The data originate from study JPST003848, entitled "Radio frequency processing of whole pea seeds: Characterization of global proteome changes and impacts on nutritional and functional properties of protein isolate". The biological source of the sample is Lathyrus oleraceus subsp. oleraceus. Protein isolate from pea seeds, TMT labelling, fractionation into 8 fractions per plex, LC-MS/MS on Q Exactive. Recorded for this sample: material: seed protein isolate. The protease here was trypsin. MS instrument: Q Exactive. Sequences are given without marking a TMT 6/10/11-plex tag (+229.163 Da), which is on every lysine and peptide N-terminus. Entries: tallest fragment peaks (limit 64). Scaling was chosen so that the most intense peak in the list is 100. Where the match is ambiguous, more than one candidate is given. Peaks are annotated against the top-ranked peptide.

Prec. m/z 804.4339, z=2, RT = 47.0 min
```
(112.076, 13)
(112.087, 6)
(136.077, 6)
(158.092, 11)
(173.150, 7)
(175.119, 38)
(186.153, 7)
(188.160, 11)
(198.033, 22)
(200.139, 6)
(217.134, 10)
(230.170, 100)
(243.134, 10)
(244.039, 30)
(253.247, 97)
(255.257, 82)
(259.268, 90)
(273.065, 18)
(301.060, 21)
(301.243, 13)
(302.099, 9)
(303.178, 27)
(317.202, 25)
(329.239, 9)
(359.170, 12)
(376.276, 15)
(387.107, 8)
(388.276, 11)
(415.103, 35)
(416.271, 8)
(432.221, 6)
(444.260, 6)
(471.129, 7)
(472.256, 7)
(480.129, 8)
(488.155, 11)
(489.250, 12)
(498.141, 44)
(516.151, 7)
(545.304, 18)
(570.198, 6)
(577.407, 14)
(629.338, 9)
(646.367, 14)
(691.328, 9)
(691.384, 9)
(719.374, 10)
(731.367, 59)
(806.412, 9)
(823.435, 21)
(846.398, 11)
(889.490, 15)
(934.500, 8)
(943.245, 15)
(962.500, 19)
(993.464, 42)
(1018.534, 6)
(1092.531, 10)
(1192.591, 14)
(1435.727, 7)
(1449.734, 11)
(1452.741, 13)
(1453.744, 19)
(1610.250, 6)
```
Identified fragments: 175.119 = y_1+, 646.367 = y_5+, 1018.534 = y_8+, 317.202 = b_1+, 416.271 = b_2+, 158.092 = y_1-NH3+, 629.338 = y_5-NH3+, 388.276 = a_2+, 112.087 = imm R-NH3, 230.170 = cleaved tag
Proposed peptide: SVSSRSEPFNLR [highly likely, 90%]
Chemical formula: C66[13C]4H115N20[15N]O22
Calculated monoisotopic mass: 1606.8630 Da
Precursor error: -6.1 ppm
Bond coverage: 5 of 11
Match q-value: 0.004
Protein match: Cupin type-1 domain-containing protein (KIW84_050650, A0A9D5AEW2)
Protein's organism: Pisum sativum
Observed mass: 1606.853 Da